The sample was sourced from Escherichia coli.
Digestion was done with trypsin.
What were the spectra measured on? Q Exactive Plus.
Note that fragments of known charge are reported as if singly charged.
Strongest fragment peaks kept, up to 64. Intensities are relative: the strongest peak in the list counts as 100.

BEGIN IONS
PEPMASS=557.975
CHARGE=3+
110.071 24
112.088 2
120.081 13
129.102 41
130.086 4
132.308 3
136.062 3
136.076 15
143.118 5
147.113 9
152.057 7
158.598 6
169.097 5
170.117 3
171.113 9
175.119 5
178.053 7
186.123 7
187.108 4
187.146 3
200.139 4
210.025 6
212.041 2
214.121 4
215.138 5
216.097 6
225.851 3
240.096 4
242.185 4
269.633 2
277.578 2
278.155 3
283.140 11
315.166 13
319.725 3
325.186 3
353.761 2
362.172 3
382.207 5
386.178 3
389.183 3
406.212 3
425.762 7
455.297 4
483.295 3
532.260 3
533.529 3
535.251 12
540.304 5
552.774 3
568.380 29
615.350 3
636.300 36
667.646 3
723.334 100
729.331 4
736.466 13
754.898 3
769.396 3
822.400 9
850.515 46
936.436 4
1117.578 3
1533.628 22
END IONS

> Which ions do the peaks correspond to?
129.102 = y1-H2O, 130.086 = y1-NH3, 147.113 = y1, 169.097 = internal PA, 186.123 = internal NV-CO, 187.108 = internal VS, 214.121 = internal NV, 242.185 = b2, 278.155 = y2, 283.140 = internal PAN, 362.172 = y6^2, 382.207 = internal NVPA, 389.183 = y3-NH3, 406.212 = y3, 425.762 = b8^2, 455.297 = internal KLNV, 535.251 = y4, 552.774 = y10^2, 568.380 = b5, 636.300 = y5, 723.334 = y6, 736.466 = b7, 754.898 = b14-NH3^2, 822.400 = y7, 850.515 = b8, 936.436 = y8

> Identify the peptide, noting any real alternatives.
1) LKLNVPANVSTEQMK - very high, 99%

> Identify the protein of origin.
Thiol:disulfide interchange protein DsbG (dsbG, P58320), residues 186 to 200.

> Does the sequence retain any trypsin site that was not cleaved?
n = 1; after K2.

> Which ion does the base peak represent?
The ion observed at m/z 723.334 is y6. It represents the last 6 residues (STEQMK), charge 1+.

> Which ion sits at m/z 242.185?
Ion b2 is the peak at m/z 242.185: the first 2 residues (LK), charge 1+.